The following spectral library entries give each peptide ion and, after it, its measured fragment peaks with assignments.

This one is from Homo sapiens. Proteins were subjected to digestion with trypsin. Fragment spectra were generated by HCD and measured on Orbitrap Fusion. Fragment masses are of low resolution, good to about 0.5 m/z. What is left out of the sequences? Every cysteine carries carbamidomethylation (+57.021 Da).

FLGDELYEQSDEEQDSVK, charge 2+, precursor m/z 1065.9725
129.14 16 y1-H2O
217.31 15
233.17 57 a2
243.05 19 b2-H2O
261.09 26 b2
302.18 23
372.25 19
415.30 29 b4-H2O
510.56 18
533.31 15
544.30 22 b5-H2O
559.27 17 y5-NH3
562.27 17 b5
564.78 16
630.17 15
649.53 22
666.87 20
704.58 17
705.37 25 y6
707.43 23
717.38 17
721.53 19
759.18 17
764.91 18
775.08 17
779.60 20
795.92 30
799.42 15
805.47 16
810.65 28
816.61 17
821.16 16
829.19 38
830.02 22
834.52 29 y7
836.45 21
841.96 17
868.41 22
889.88 21
901.56 22
904.32 23
906.47 28
910.60 31
913.55 15
915.16 25
918.65 30
919.77 28
921.53 38
929.12 15
931.64 16
932.62 27
939.77 28
943.76 20
944.57 19
949.45 57 y8
965.25 18
966.46 34
972.63 19
974.87 25
1009.73 21
1016.49 15
1021.59 17
1023.48 25
1028.32 36
1034.46 21
1036.72 100 y9
1038.62 25
1039.82 15
1044.38 21
1050.02 18
1057.42 16
1062.52 20
1071.52 25
1080.55 15
1098.56 15
1110.13 23
1114.38 17
1130.64 20
1132.80 25
1141.60 19
1146.60 18
1147.51 35 y10-NH3
1148.20 16
1164.54 32 y10
1165.59 17 y10 13C
1182.39 26 b10
1194.89 20
1198.58 18
1275.51 40
1276.67 21
1293.57 60 y11
1294.60 17 y11 13C
1335.63 25
1348.68 18
1386.00 18
1456.78 69 y12
1457.71 28 y12 13C
1463.31 15
1488.44 20
1569.73 20 y13
Posterior probability: 0.99